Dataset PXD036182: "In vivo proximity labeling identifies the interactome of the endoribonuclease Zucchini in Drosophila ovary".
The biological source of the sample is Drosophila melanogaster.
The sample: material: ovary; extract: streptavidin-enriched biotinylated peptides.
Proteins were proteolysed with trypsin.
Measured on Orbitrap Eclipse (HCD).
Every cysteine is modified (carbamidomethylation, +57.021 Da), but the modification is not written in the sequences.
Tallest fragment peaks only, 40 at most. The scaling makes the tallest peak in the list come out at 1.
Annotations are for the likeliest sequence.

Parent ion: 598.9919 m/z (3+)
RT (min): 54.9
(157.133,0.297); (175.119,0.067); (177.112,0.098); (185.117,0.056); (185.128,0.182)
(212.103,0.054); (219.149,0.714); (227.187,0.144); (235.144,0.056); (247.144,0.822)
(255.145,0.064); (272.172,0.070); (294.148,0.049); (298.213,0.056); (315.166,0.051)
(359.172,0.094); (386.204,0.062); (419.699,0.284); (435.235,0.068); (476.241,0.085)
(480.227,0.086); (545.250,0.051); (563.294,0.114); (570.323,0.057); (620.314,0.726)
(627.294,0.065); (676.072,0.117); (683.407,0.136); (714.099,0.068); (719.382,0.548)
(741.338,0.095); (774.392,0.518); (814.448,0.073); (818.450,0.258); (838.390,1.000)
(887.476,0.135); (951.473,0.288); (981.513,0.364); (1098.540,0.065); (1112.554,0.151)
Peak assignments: 157.133 a2, 175.119 y1, 185.128 b2, 255.145 y2-NH3, 272.172 y2, 298.213 b3, 315.166 int. SNI, 359.172 int. NIM, 386.204 int. IASN, 435.235 y3, 563.294 y4, 570.323 b6, 620.314 y5, 683.407 b7, 719.382 y6, 814.448 b8, 818.450 y7, 981.513 y8, 1112.554 y9
Assignment: AIIASNIMYVVGQYPR [0.99]
Modified residues: none | Formula: C82H131N21O22S | Precursor mass error: +2.3 ppm | Explained intensity: 41%
Probably mixed in: VFLPNFWM[Oxidation]K, charge 2, m/z 599.31; its peaks: 247.144 b2, 294.148 y2, 480.227 y3, 627.294 y4, 741.338 y5, 838.390 y6, 951.473 y7, 1098.540 y8